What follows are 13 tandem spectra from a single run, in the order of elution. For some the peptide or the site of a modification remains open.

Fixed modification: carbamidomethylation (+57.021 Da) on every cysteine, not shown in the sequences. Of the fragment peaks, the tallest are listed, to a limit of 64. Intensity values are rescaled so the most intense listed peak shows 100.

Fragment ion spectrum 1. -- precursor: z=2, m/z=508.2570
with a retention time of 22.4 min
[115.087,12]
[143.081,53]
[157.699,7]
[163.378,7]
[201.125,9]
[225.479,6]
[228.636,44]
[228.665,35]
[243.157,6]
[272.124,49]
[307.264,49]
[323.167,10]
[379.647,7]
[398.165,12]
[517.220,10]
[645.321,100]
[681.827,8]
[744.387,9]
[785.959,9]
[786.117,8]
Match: not identified

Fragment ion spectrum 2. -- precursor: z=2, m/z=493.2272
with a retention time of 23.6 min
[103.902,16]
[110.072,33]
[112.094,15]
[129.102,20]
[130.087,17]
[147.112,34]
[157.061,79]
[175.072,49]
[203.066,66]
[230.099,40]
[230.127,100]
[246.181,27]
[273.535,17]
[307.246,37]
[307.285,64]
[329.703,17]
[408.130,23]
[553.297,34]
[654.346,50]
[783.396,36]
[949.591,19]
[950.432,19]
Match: SDETGSYVK
Reliability: 95%
Other possibilities: -
Elemental formula: C41H64N10O18
Fragment annotation:
[103.902,16] unknown
[110.072,33] unknown
[112.094,15] unknown
[129.102,20] y1-18
[130.087,17] y1-17
[147.112,34] y1
[157.061,79] unknown
[175.072,49] a2
[203.066,66] b2
[230.099,40] unknown
[230.127,100] unknown
[246.181,27] y2
[273.535,17] unknown
[307.246,37] unknown
[307.285,64] unknown
[329.703,17] unknown
[408.130,23] unknown
[553.297,34] y5
[654.346,50] y6
[783.396,36] y7
[949.591,19] unknown
[950.432,19] unknown

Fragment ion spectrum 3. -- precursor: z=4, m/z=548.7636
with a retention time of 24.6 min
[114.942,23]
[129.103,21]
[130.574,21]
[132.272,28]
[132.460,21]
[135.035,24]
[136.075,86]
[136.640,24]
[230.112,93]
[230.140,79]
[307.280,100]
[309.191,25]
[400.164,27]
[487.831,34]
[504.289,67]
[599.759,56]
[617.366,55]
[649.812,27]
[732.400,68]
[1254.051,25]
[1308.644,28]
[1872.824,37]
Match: GTRGEHTESEGGVYDISNKR
Reliability: 60%
Other possibilities: none of these (prob. 40%)
Fragment annotation:
[114.942,23] unknown
[129.103,21] unknown
[130.574,21] unknown
[132.272,28] unknown
[132.460,21] unknown
[135.035,24] unknown
[136.075,86] Y immonium
[136.640,24] unknown
[230.112,93] unknown
[230.140,79] unknown
[307.280,100] unknown
[309.191,25] y5^2+
[400.164,27] unknown
[487.831,34] unknown
[504.289,67] y4
[599.759,56] b12^2+
[617.366,55] unknown
[649.812,27] unknown
[732.400,68] y6
[1254.051,25] unknown
[1308.644,28] unknown
[1872.824,37] unknown

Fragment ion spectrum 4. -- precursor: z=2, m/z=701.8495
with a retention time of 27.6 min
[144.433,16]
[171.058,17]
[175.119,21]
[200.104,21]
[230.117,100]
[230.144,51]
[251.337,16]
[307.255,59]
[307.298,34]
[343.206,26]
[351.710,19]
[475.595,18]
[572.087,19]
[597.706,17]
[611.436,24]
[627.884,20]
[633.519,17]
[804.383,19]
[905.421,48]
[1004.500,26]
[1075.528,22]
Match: AQQAVTAAATDEAR
Reliability: 90%
Other possibilities: -
Elemental formula: C56H95N19O23
Fragment annotation:
[144.433,16] unknown
[171.058,17] unknown
[175.119,21] y1
[200.104,21] b2
[230.117,100] unknown
[230.144,51] unknown
[251.337,16] unknown
[307.255,59] unknown
[307.298,34] unknown
[343.206,26] unknown
[351.710,19] unknown
[475.595,18] unknown
[572.087,19] unknown
[597.706,17] unknown
[611.436,24] unknown
[627.884,20] unknown
[633.519,17] unknown
[804.383,19] y8
[905.421,48] y9
[1004.500,26] y10
[1075.528,22] y11

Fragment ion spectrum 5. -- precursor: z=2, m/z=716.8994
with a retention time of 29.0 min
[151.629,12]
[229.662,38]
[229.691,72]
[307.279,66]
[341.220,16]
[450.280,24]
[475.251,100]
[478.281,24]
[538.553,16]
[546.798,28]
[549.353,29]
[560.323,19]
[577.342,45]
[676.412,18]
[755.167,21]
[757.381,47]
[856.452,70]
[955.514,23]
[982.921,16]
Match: LLNHVVGPQPGSSK
Reliability: 90%
Other possibilities: -
Elemental formula: C63H105N19O19; Protein match: Putative vitellogenin-2 (A0A6B0VGF6)
Fragment annotation:
[151.629,12] unknown
[229.662,38] unknown
[229.691,72] unknown
[307.279,66] unknown
[341.220,16] b3
[450.280,24] a4
[475.251,100] y5
[478.281,24] b4
[538.553,16] unknown
[546.798,28] y11^2+
[549.353,29] a5
[560.323,19] b5-17
[577.342,45] b5
[676.412,18] b6
[755.167,21] unknown
[757.381,47] y8
[856.452,70] y9
[955.514,23] y10
[982.921,16] unknown

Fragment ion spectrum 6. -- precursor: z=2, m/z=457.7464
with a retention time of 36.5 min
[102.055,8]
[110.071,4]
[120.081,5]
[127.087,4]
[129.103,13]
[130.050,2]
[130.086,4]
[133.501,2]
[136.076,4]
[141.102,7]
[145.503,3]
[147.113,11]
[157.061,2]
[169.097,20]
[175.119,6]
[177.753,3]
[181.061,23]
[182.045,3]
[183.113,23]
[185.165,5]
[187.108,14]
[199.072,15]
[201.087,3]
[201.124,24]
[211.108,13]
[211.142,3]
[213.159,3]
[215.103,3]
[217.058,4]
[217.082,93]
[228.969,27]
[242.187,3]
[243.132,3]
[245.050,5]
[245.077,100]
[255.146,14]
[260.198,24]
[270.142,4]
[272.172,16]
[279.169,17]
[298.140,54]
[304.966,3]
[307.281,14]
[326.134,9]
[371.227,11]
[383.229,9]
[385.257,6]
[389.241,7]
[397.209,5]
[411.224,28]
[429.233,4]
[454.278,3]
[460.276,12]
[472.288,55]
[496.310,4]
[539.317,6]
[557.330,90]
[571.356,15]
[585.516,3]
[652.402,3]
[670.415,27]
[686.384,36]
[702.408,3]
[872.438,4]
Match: DELPAELK
Reliability: 98%
Other possibilities: -
Elemental formula: C40H67N9O15
Fragment annotation:
[102.055,8] E immonium
[110.071,4] unknown
[120.081,5] unknown
[127.087,4] unknown
[129.103,13] y1-18
[130.050,2] unknown
[130.086,4] y1-17
[133.501,2] unknown
[136.076,4] unknown
[141.102,7] int. PA-28
[145.503,3] unknown
[147.113,11] y1
[157.061,2] unknown
[169.097,20] int. PA
[175.119,6] unknown
[177.753,3] unknown
[181.061,23] unknown
[182.045,3] unknown
[183.113,23] unknown
[185.165,5] unknown
[187.108,14] unknown
[199.072,15] unknown
[201.087,3] int. AE
[201.124,24] unknown
[211.108,13] unknown
[211.142,3] int. LP
[213.159,3] unknown
[215.103,3] unknown
[217.058,4] unknown
[217.082,93] a2
[228.969,27] unknown
[242.187,3] y2-18
[243.132,3] int. EL
[245.050,5] unknown
[245.077,100] b2
[255.146,14] unknown
[260.198,24] y2
[270.142,4] unknown
[272.172,16] unknown
[279.169,17] y5^2+
[298.140,54] int. PAE
[304.966,3] unknown
[307.281,14] unknown
[326.134,9] unknown
[371.227,11] y3-18
[383.229,9] unknown
[385.257,6] unknown
[389.241,7] y3
[397.209,5] unknown
[411.224,28] int. ELPA
[429.233,4] unknown
[454.278,3] unknown
[460.276,12] y4
[472.288,55] unknown
[496.310,4] unknown
[539.317,6] y5-18
[557.330,90] y5
[571.356,15] unknown
[585.516,3] unknown
[652.402,3] y6-18
[670.415,27] y6
[686.384,36] unknown
[702.408,3] unknown
[872.438,4] unknown

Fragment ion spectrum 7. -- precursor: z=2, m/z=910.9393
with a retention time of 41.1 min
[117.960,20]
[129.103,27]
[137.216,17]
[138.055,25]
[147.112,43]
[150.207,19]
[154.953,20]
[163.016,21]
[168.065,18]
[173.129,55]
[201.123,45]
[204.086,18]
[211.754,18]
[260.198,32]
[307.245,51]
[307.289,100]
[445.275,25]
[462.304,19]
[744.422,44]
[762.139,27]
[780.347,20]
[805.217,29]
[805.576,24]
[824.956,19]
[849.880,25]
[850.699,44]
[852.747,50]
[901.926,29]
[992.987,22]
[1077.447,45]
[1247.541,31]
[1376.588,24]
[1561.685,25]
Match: SITDEERMDGLEGQLK
Reliability: 90%
Other possibilities: -
Elemental formula: C74H125N21O30S
Fragment annotation:
[117.960,20] unknown
[129.103,27] y1-18
[137.216,17] unknown
[138.055,25] unknown
[147.112,43] y1
[150.207,19] unknown
[154.953,20] unknown
[163.016,21] unknown
[168.065,18] unknown
[173.129,55] a2
[201.123,45] b2
[204.086,18] unknown
[211.754,18] unknown
[260.198,32] y2
[307.245,51] unknown
[307.289,100] unknown
[445.275,25] y4
[462.304,19] unknown
[744.422,44] y7
[762.139,27] unknown
[780.347,20] unknown
[805.217,29] unknown
[805.576,24] unknown
[824.956,19] unknown
[849.880,25] unknown
[850.699,44] unknown
[852.747,50] unknown
[901.926,29] precursor-18^2+
[992.987,22] unknown
[1077.447,45] b9
[1247.541,31] b11
[1376.588,24] b12
[1561.685,25] b14

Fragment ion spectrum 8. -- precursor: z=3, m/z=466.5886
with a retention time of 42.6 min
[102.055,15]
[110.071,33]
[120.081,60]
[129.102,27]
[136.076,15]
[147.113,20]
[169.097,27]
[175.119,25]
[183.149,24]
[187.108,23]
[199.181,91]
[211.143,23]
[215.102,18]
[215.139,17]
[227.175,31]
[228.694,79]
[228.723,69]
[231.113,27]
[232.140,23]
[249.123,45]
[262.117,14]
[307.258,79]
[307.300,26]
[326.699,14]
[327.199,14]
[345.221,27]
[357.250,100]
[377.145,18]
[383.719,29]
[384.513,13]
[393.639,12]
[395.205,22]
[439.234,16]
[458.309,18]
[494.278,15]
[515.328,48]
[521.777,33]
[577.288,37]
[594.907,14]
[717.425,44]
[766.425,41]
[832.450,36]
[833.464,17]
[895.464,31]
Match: LLEFEGGHGIIGR
Reliability: 99%
Other possibilities: -
Elemental formula: C63H100N18O18; Protein match: superoxide dismutase (A0A147BME9)
Fragment annotation:
[102.055,15] E immonium
[110.071,33] H immonium
[120.081,60] F immonium
[129.102,27] unknown
[136.076,15] unknown
[147.113,20] unknown
[169.097,27] unknown
[175.119,25] y1
[183.149,24] unknown
[187.108,23] unknown
[199.181,91] a2
[211.143,23] unknown
[215.102,18] unknown
[215.139,17] unknown
[227.175,31] b2
[228.694,79] unknown
[228.723,69] unknown
[231.113,27] unknown
[232.140,23] y2
[249.123,45] unknown
[262.117,14] unknown
[307.258,79] unknown
[307.300,26] unknown
[326.699,14] y6^2+
[327.199,14] unknown
[345.221,27] y3
[357.250,100] unknown
[377.145,18] unknown
[383.719,29] y8^2+
[384.513,13] unknown
[393.639,12] unknown
[395.205,22] unknown
[439.234,16] y9-18^2+
[458.309,18] y4
[494.278,15] unknown
[515.328,48] y5
[521.777,33] y10^2+
[577.288,37] y11-18^2+
[594.907,14] unknown
[717.425,44] unknown
[766.425,41] y8
[832.450,36] unknown
[833.464,17] unknown
[895.464,31] y9

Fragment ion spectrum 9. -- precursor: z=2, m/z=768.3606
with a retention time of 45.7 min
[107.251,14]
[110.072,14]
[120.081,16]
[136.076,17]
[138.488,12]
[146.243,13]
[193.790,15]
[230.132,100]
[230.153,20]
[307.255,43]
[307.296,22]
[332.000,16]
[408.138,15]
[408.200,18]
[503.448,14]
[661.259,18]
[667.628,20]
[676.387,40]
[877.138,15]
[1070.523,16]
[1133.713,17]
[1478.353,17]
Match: no peptide assigned

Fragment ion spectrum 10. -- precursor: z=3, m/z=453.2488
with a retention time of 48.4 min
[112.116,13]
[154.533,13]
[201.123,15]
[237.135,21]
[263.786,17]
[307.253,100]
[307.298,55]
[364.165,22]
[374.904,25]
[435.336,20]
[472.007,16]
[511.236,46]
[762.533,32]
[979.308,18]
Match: VHLVGIDIFCGK
Reliability: 85%
Other possibilities: none of these (prob. 15%)
Elemental formula: C62H100N16O16S
Fragment annotation:
[112.116,13] unknown
[154.533,13] unknown
[201.123,15] unknown
[237.135,21] b2
[263.786,17] unknown
[307.253,100] unknown
[307.298,55] unknown
[364.165,22] y3
[374.904,25] unknown
[435.336,20] unknown
[472.007,16] unknown
[511.236,46] y4
[762.533,32] unknown
[979.308,18] unknown

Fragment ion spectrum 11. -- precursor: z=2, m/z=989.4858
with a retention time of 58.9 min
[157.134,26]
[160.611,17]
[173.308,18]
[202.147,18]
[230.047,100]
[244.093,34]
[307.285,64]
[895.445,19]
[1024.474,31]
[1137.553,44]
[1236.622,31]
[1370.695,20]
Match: AINEENAVLEFTEEELK
Reliability: 90%
Other possibilities: -
Elemental formula: C86H136N20O33; Protein match: Peptidase M3A/M3B catalytic domain-containing protein (A0A0K8R9F9)
Fragment annotation:
[157.134,26] a2
[160.611,17] unknown
[173.308,18] unknown
[202.147,18] unknown
[230.047,100] unknown
[244.093,34] unknown
[307.285,64] unknown
[895.445,19] y7
[1024.474,31] y8
[1137.553,44] y9
[1236.622,31] y10
[1370.695,20] unknown

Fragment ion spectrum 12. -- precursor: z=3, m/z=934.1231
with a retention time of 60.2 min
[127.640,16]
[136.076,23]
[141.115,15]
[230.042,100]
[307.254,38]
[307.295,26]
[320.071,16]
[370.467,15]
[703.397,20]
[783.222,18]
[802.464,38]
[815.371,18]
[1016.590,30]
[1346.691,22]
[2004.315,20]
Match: VTENM[Oxidation]QIGSSLYDSDGATIVNSLLEK
Reliability: 60%
Other possibilities: none of these (prob. 40%)
Fragment annotation:
[127.640,16] unknown
[136.076,23] Y immonium
[141.115,15] unknown
[230.042,100] unknown
[307.254,38] unknown
[307.295,26] unknown
[320.071,16] unknown
[370.467,15] unknown
[703.397,20] y6
[783.222,18] unknown
[802.464,38] y7
[815.371,18] b7-17
[1016.590,30] y9
[1346.691,22] y13
[2004.315,20] unknown

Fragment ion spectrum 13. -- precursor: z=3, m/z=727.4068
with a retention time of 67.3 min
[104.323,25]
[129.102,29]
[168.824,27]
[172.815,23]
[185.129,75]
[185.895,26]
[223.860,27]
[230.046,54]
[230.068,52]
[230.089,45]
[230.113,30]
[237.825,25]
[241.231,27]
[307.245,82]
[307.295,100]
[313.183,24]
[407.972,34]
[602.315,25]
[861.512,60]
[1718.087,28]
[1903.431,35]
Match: none found

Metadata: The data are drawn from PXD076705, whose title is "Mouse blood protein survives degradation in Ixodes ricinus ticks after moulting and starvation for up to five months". The origin of the sample is Ixodes ricinus. Experimental condition: material: whole tick protein extract (pooled ticks). Proteins were cut into peptides with trypsin. Measured on Q Exactive HF (HCD).